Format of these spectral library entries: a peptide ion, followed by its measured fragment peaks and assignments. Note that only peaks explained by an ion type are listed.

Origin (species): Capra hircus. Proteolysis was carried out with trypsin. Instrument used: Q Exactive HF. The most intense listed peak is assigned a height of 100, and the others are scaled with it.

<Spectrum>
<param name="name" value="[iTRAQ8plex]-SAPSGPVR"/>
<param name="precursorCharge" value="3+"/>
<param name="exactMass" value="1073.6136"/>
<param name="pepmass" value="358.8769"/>
<peak_list>
<ion mass="112.087" intensity="13" ion="imm R-NH3"/>
<ion mass="158.093" intensity="10" ion="y1-NH3+"/>
<ion mass="175.119" intensity="64" ion="y1+"/>
<ion mass="186.124" intensity="12" ion="y3++"/>
<ion mass="224.104" intensity="9" ion="internal-PSG-H2O"/>
<ion mass="242.114" intensity="10" ion="internal-PSG"/>
<ion mass="274.188" intensity="11" ion="y2+"/>
<ion mass="306.679" intensity="7" ion="y6++"/>
<ion mass="354.217" intensity="16" ion="y3-NH3+"/>
<ion mass="371.244" intensity="12" ion="y3+"/>
<ion mass="411.235" intensity="12" ion="y4-NH3+"/>
<ion mass="428.262" intensity="40" ion="y4+"/>
<ion mass="435.286" intensity="18" ion="a2+"/>
<ion mass="463.279" intensity="28" ion="b2+"/>
<ion mass="497.282" intensity="9" ion="y5-H2O+"/>
<ion mass="498.271" intensity="8" ion="y5-NH3+"/>
<ion mass="515.294" intensity="100" ion="y5+"/>
<ion mass="594.334" intensity="25" ion="y6-H2O+"/>
<ion mass="595.327" intensity="8" ion="y6-NH3+"/>
<ion mass="612.347" intensity="31" ion="y6+"/>
</peak_list>
</Spectrum>
Reliability: 0.99

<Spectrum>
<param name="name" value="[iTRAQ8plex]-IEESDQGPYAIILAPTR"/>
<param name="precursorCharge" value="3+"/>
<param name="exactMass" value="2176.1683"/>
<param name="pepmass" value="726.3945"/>
<peak_list>
<ion mass="101.071" intensity="23" ion="imm Q"/>
<ion mass="102.055" intensity="16" ion="imm E"/>
<ion mass="127.087" intensity="21" ion="internal-GP-CO"/>
<ion mass="136.076" intensity="23" ion="imm Y"/>
<ion mass="155.081" intensity="30" ion="internal-GP"/>
<ion mass="175.120" intensity="42" ion="y1+"/>
<ion mass="199.109" intensity="13" ion="internal-PT"/>
<ion mass="199.181" intensity="23" ion="internal-II-CO"/>
<ion mass="227.175" intensity="12" ion="internal-II"/>
<ion mass="233.129" intensity="62" ion="internal-PY-CO"/>
<ion mass="244.094" intensity="12" ion="internal-DQ"/>
<ion mass="259.094" intensity="10" ion="internal-EE"/>
<ion mass="261.124" intensity="16" ion="internal-PY"/>
<ion mass="332.161" intensity="23" ion="internal-PYA"/>
<ion mass="356.194" intensity="53" ion="y3-NH3+"/>
<ion mass="373.220" intensity="41" ion="y3+"/>
<ion mass="390.297" intensity="15" ion="a1+"/>
<ion mass="418.294" intensity="100" ion="b1+"/>
<ion mass="427.232" intensity="17" ion="y4-NH3+"/>
<ion mass="444.258" intensity="79" ion="y4+"/>
<ion mass="547.337" intensity="44" ion="b2+"/>
<ion mass="557.339" intensity="86" ion="y5+"/>
<ion mass="670.424" intensity="97" ion="y6+"/>
<ion mass="676.375" intensity="46" ion="b3+"/>
<ion mass="763.411" intensity="12" ion="b4+"/>
<ion mass="783.509" intensity="53" ion="y7+"/>
<ion mass="854.551" intensity="39" ion="y8+"/>
<ion mass="878.440" intensity="46" ion="b5+"/>
<ion mass="1006.496" intensity="32" ion="b6+"/>
<ion mass="1017.618" intensity="10" ion="y9+"/>
<ion mass="1046.497" intensity="16" ion="b7-NH3+"/>
<ion mass="1063.514" intensity="100" ion="b7+"/>
<ion mass="1114.656" intensity="13" ion="y10+"/>
<ion mass="1171.662" intensity="12" ion="y11+"/>
</peak_list>
</Spectrum>
Reliability: 0.99

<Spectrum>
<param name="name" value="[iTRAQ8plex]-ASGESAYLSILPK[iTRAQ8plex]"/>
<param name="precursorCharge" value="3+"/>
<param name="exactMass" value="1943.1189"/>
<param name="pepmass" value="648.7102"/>
<peak_list>
<ion mass="136.076" intensity="100" ion="imm Y"/>
<ion mass="274.688" intensity="25" ion="y2++"/>
<ion mass="305.210" intensity="18" ion="intact tag"/>
<ion mass="376.243" intensity="22" ion="b1+"/>
<ion mass="451.314" intensity="46" ion="y1+"/>
<ion mass="548.365" intensity="92" ion="y2+"/>
<ion mass="661.457" intensity="10" ion="y3+"/>
<ion mass="718.368" intensity="25" ion="b5-H2O+"/>
<ion mass="736.369" intensity="23" ion="b5+"/>
<ion mass="779.415" intensity="11" ion="a6+"/>
<ion mass="789.403" intensity="15" ion="b6-H2O+"/>
<ion mass="807.410" intensity="78" ion="b6+"/>
<ion mass="970.474" intensity="46" ion="b7+"/>
<ion mass="1083.556" intensity="8" ion="b8+"/>
<ion mass="1152.584" intensity="31" ion="b9-H2O+"/>
</peak_list>
</Spectrum>
Reliability: 0.99

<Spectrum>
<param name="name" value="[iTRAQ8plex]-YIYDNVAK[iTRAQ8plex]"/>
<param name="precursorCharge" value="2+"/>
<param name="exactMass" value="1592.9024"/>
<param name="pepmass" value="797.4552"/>
<peak_list>
<ion mass="136.076" intensity="16" ion="imm Y"/>
<ion mass="277.155" intensity="5" ion="internal-IY"/>
<ion mass="305.208" intensity="23" ion="intact tag"/>
<ion mass="393.140" intensity="8" ion="internal-YDN"/>
<ion mass="440.278" intensity="26" ion="a1+"/>
<ion mass="451.315" intensity="28" ion="y1+"/>
<ion mass="468.272" intensity="100" ion="b1+"/>
<ion mass="522.352" intensity="23" ion="y2+"/>
<ion mass="553.362" intensity="11" ion="a2+"/>
<ion mass="581.356" intensity="33" ion="b2+"/>
<ion mass="621.417" intensity="7" ion="y3+"/>
<ion mass="716.432" intensity="5" ion="a3+"/>
<ion mass="718.437" intensity="41" ion="y4-NH3+"/>
<ion mass="735.465" intensity="10" ion="y4+"/>
<ion mass="744.420" intensity="11" ion="b3+"/>
<ion mass="850.492" intensity="5" ion="y5+"/>
<ion mass="859.445" intensity="28" ion="b4+"/>
<ion mass="973.488" intensity="34" ion="b5+"/>
<ion mass="1013.558" intensity="9" ion="y6+"/>
<ion mass="1044.554" intensity="5" ion="a6+"/>
<ion mass="1072.561" intensity="9" ion="b6+"/>
<ion mass="1126.624" intensity="4" ion="y7+"/>
</peak_list>
</Spectrum>
Reliability: 0.99

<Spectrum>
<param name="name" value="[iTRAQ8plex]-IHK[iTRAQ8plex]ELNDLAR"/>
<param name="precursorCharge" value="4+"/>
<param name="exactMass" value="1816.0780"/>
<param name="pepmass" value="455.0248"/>
<peak_list>
<ion mass="110.071" intensity="100" ion="imm H"/>
<ion mass="112.087" intensity="3" ion="imm R-NH3"/>
<ion mass="158.093" intensity="6" ion="y1-NH3+"/>
<ion mass="175.119" intensity="20" ion="y1+"/>
<ion mass="229.131" intensity="4" ion="y2-NH3+"/>
<ion mass="230.077" intensity="3" ion="internal-ND"/>
<ion mass="246.156" intensity="4" ion="y2+"/>
<ion mass="278.180" intensity="12" ion="b2++"/>
<ion mass="329.888" intensity="4" ion="b3+++"/>
<ion mass="342.215" intensity="2" ion="y3-NH3+"/>
<ion mass="343.162" intensity="4" ion="internal-LND"/>
<ion mass="359.241" intensity="13" ion="y3+"/>
<ion mass="372.902" intensity="6" ion="b4+++"/>
<ion mass="390.298" intensity="6" ion="a1+"/>
<ion mass="418.293" intensity="44" ion="b1+"/>
<ion mass="474.268" intensity="4" ion="y4+"/>
<ion mass="486.952" intensity="2" ion="b7+++"/>
<ion mass="555.352" intensity="3" ion="b2+"/>
<ion mass="562.345" intensity="2" ion="internal-K[iTRAQ8plex]E"/>
<ion mass="571.284" intensity="2" ion="y5-NH3+"/>
<ion mass="588.311" intensity="10" ion="y5+"/>
<ion mass="631.870" intensity="3" ion="y8++"/>
<ion mass="701.395" intensity="8" ion="y6+"/>
<ion mass="812.425" intensity="3" ion="y7-H2O+"/>
<ion mass="830.436" intensity="10" ion="y7+"/>
</peak_list>
</Spectrum>
Reliability: 0.99

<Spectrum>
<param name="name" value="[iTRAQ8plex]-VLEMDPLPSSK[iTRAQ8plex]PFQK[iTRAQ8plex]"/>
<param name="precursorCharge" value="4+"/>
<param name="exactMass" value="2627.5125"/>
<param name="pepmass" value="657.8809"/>
<peak_list>
<ion mass="102.055" intensity="21" ion="imm E"/>
<ion mass="104.053" intensity="26" ion="imm M"/>
<ion mass="305.208" intensity="48" ion="intact tag"/>
<ion mass="376.282" intensity="13" ion="a1+"/>
<ion mass="404.277" intensity="93" ion="b1+"/>
<ion mass="412.252" intensity="11" ion="y4++"/>
<ion mass="451.315" intensity="35" ion="y1+"/>
<ion mass="517.362" intensity="50" ion="b2+"/>
<ion mass="562.352" intensity="9" ion="y2-NH3+"/>
<ion mass="579.374" intensity="15" ion="y2+"/>
<ion mass="646.404" intensity="61" ion="b3+"/>
<ion mass="704.419" intensity="23" ion="internal-PSSK[iTRAQ8plex]"/>
<ion mass="726.435" intensity="12" ion="y3+"/>
<ion mass="763.954" intensity="37" ion="y8++"/>
<ion mass="777.445" intensity="13" ion="b4+"/>
<ion mass="823.494" intensity="59" ion="y4+"/>
<ion mass="874.460" intensity="10" ion="b5-H2O+"/>
<ion mass="892.469" intensity="100" ion="b5+"/>
<ion mass="989.526" intensity="8" ion="b6+"/>
</peak_list>
</Spectrum>
Reliability: 0.99